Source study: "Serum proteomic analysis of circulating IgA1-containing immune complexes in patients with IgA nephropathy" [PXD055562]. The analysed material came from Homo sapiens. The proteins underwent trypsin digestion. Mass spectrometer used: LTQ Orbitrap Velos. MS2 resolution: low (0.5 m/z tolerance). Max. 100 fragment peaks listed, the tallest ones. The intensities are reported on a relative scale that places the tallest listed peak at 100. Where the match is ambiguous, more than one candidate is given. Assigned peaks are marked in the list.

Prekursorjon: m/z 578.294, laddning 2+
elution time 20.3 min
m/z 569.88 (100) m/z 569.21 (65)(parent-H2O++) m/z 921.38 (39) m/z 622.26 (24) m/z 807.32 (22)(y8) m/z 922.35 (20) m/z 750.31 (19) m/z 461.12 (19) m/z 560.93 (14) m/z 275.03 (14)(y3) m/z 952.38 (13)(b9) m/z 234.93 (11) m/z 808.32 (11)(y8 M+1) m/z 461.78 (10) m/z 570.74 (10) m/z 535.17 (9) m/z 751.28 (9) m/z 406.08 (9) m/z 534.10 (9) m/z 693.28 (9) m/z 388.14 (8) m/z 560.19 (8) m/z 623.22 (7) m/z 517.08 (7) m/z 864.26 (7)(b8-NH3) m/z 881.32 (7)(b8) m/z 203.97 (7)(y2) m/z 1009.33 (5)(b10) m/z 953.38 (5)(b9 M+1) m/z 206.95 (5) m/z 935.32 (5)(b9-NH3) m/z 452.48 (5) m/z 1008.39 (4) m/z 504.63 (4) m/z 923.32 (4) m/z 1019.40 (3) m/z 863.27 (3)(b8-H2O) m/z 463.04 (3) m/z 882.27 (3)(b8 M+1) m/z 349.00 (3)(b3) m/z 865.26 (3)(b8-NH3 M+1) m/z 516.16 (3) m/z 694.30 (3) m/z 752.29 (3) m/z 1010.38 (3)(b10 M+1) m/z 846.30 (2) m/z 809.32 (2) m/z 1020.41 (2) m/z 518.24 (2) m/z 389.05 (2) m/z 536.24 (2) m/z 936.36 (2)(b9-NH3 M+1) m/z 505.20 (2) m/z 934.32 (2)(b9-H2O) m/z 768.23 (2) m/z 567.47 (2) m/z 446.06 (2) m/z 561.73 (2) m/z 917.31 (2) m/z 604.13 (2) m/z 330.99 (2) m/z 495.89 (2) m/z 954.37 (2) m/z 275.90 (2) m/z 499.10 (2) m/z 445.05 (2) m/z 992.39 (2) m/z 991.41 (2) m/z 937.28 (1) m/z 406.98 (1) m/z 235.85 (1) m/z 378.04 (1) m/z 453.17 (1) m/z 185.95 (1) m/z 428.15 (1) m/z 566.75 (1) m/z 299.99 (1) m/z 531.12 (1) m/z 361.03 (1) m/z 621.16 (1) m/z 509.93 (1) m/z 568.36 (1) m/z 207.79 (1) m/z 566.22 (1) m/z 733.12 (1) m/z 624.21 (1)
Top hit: NFSFLSKGAGQ (very weak)